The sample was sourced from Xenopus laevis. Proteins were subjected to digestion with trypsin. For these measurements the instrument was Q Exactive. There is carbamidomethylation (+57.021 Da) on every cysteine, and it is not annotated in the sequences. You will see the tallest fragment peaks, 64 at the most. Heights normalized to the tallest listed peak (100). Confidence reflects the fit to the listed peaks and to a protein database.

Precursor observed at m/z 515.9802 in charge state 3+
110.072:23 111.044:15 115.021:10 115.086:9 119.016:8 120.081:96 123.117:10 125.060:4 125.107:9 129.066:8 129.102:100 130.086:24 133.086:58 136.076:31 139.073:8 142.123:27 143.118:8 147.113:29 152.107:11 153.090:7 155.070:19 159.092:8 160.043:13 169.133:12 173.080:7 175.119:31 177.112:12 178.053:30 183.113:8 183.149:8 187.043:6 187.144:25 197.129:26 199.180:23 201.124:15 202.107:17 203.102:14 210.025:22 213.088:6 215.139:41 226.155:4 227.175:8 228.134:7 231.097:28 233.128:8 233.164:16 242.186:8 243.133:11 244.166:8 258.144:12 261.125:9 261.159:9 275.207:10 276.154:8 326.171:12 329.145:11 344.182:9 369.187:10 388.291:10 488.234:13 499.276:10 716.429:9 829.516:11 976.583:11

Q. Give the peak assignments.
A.
  120.081 imm. F
  129.102 y1-H2O
  130.086 y1-NH3
  147.113 y1
  187.144 a2
  197.129 b2-H2O
  215.139 b2
  275.207 y2
  326.171 b3-H2O
  329.145 internal NDV
  344.182 b3
  388.291 y3
  716.429 y6
  829.516 y7
  976.583 y8

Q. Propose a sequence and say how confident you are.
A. LTEIIFLNDVIKK, almost certain

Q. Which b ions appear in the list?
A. b2 and b3.

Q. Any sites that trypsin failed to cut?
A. missed=1; after K12.

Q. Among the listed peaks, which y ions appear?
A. y1, y2, y3, y6, y7 and y8.

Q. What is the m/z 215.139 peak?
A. The peak at m/z 215.139 is assigned to b2, which represents the first 2 residues (LT), charge 1+.